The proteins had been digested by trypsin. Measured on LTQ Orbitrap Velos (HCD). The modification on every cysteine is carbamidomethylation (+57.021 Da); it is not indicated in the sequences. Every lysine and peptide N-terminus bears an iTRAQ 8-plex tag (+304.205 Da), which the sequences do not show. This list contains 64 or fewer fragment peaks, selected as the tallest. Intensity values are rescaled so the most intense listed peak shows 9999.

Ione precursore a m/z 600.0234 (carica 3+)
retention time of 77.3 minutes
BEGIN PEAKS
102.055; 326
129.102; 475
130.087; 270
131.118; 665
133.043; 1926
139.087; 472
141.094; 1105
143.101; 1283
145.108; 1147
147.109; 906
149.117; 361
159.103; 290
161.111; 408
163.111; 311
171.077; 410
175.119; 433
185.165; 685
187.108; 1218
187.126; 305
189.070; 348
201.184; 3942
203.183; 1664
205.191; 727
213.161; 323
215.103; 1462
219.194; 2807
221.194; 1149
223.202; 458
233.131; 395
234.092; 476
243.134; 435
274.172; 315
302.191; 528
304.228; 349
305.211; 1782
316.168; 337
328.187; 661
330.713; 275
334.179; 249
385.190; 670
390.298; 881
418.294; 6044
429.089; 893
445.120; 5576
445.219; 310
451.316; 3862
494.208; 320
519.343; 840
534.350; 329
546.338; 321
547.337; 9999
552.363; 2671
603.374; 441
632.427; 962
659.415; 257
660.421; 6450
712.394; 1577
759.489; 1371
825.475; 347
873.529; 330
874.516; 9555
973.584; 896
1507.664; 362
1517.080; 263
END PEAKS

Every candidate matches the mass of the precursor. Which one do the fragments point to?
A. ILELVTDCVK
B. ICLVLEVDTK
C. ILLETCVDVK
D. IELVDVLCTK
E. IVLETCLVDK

D: IELVDVLCTK.

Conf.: 99%
Matched peaks: 451.316 (y(1) +K); 552.363 (y(2) +T); 712.394 (y(3) +C); 825.475 (y(4) +L); 418.294 (b(1) +I); 547.337 (b(2) +E); 660.421 (b(3) +L); 759.489 (b(4) +V); 874.516 (b(5) +D); 973.584 (b(6) +V); 534.350 (y(2)-H2O); 390.298 (a(1)); 519.343 (a(2)); 632.427 (a(3)); 185.165 (internal-LV-CO); 187.108 (internal-VD-CO); 213.161 (internal-LV); 215.103 (internal-VD); 243.134 (internal-EL); 328.187 (internal-LVD); 102.055 (E immonium); 133.043 (C(cam) immonium); 305.211 (cleaved tag)